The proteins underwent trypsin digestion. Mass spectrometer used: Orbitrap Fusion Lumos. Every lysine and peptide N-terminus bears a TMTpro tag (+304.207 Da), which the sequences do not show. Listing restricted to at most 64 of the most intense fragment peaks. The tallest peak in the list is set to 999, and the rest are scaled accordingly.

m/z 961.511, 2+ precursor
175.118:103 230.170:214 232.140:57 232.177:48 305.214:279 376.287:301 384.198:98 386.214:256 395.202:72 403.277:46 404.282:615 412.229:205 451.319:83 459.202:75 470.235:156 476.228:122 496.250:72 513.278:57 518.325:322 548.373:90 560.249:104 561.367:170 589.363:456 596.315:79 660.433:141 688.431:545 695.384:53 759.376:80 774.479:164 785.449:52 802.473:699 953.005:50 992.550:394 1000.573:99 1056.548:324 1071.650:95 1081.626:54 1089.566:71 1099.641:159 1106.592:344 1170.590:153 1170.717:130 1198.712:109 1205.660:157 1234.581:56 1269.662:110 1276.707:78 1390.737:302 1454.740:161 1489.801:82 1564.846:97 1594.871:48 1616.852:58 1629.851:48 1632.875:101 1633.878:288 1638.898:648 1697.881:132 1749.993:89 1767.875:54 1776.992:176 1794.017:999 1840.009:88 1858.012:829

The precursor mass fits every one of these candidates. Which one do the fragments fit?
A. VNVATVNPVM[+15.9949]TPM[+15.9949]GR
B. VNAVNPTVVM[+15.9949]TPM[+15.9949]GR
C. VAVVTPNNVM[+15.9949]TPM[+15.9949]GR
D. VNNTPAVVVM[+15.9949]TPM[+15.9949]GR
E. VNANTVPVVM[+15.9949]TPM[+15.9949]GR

B

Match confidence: 0.99
Fragment annotation:
175.118 → y1
232.140 → y2
305.214 → cleaved tag
376.287 → a1
404.282 → b1
412.229 → y4-CH4SO
459.202 → y4-NH3
476.228 → y4
513.278 → y5-CH4SO
518.325 → b2
560.249 → y5-NH3
561.367 → a3
589.363 → b3
660.433 → a4
688.431 → b4
759.376 → y7-CH4SO
774.479 → a5
785.449 → b5-NH3
802.473 → b5
953.005 → p-NH3(2+)
1000.573 → b7
1056.548 → y10-CH4SO
1071.650 → a8
1081.626 → b8-H2O
1099.641 → b8
1170.590 → y11-CH4SO
1170.717 → a9
1198.712 → b9
1234.581 → y11
1269.662 → y12-CH4SO
1454.740 → y14-CH4SO